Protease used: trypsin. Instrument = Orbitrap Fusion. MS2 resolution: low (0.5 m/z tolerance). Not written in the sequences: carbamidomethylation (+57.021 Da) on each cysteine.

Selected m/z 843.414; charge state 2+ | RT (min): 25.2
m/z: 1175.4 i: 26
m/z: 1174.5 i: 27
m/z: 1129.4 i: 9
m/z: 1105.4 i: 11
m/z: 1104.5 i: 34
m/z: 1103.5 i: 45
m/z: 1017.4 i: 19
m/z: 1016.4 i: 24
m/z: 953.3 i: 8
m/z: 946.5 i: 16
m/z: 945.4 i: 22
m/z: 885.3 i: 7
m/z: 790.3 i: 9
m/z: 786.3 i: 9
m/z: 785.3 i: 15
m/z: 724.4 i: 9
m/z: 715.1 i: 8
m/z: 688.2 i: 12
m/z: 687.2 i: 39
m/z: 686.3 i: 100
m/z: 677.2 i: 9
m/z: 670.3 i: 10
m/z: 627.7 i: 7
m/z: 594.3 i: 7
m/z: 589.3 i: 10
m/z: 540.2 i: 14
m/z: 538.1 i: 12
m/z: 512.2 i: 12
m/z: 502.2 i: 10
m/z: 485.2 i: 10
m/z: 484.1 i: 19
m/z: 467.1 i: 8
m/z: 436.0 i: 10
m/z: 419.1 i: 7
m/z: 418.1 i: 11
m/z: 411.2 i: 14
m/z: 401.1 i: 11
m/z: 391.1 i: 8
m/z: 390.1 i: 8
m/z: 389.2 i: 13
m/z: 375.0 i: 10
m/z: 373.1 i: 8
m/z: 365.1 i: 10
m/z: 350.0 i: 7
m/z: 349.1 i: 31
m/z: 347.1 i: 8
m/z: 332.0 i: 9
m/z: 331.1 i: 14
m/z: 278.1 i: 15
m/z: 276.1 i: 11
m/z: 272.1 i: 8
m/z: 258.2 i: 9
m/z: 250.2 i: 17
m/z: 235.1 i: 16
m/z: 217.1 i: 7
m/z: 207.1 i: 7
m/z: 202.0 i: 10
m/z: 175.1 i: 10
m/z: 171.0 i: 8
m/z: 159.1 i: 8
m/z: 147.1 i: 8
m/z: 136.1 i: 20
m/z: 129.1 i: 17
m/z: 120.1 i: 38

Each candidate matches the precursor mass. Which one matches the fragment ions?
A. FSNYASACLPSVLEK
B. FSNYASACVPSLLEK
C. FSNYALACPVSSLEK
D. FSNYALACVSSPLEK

Pick B, FSNYASACVPSLLEK. How many b and y ions match? 12 for A, 15 for B, 8 for C and 8 for D.

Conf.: very high, 99%
Fragment annotation: 147.1: y1, 276.1: y2, 389.2: y3, 502.2: y4, 589.3: y5, 686.3: y6, 785.3: y7, 945.4: y8, 1016.4: y9, 1103.5: y10, 1174.5: y11, 235.1: b2, 349.1: b3, 512.2: b4, 670.3: b6, 217.1: b2-H2O, 331.1: b3-H2O, 207.1: a2, 484.1: a4, 136.1: immonium Y, 350.0: b3 isotope, 687.2: y6 isotope, 786.3: y7 isotope, 946.5: y8 isotope, 1017.4: y9 isotope, 1104.5: y10 isotope